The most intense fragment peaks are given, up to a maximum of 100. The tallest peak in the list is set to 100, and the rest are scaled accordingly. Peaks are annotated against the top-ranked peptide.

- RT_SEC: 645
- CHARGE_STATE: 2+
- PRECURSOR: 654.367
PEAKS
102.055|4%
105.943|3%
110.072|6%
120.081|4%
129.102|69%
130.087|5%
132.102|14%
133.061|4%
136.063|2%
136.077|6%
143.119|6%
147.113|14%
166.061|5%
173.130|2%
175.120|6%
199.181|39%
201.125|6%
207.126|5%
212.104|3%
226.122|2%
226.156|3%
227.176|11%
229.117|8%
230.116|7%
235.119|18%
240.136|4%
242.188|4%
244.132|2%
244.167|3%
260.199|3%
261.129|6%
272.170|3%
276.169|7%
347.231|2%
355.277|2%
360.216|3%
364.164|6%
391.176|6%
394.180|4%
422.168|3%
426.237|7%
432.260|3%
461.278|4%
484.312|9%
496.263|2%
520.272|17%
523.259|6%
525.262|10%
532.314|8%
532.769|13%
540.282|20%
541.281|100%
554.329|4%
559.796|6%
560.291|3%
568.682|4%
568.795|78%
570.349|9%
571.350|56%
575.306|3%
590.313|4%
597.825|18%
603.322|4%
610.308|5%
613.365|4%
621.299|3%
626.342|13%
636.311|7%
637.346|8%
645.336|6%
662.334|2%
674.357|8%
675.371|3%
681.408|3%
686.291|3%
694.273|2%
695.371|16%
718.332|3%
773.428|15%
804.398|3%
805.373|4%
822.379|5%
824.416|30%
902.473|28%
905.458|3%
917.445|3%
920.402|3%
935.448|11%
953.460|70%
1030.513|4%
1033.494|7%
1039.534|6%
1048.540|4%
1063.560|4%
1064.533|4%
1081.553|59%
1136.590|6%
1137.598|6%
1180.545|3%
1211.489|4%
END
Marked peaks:
102.055	E immonium
129.102	y1-H2O
130.087	y1-NH3
136.077	Y immonium
147.113	y1
173.130	int SI-CO
199.181	a2
201.125	int SI
227.176	b2
242.188	y2-H2O
260.199	y2
347.231	y3
355.277	b3
461.278	y4
484.312	b4
532.314	y5
532.769	y9-NH3++
541.281	y9++
597.825	y10++
613.365	b5
695.371	y6
824.416	y7
935.448	y8-H2O
953.460	y8
1030.513	b9-H2O
1048.540	b9
1063.560	y9-H2O
1064.533	y9-NH3
1081.553	y9
Candidate peptides:
  LLKEEYANSIK: 0.99
Modified residues: none
Elemental formula: C59H98N14O19
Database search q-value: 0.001
Specificity: one end was not made by the enzyme
Order taken from the database: none

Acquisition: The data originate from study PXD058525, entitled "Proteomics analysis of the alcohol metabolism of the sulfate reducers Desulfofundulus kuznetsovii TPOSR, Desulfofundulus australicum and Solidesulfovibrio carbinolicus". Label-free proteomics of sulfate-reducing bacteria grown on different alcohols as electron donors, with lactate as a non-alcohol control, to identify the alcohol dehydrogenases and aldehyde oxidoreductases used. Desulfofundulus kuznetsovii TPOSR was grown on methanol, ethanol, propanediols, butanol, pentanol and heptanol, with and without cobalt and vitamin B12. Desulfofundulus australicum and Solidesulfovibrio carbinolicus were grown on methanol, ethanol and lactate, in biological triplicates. Experimental condition: organism: Desulfofundulus kuznetsovii; strain: TPOSR; material: cells; genotype: wild type; treatment: electron donor: lactate (control); dose: 20 mM; time: mid-exponential phase; setting: 55 °C. The protease used was trypsin. Acquired on Orbitrap Exploris 480 with HCD.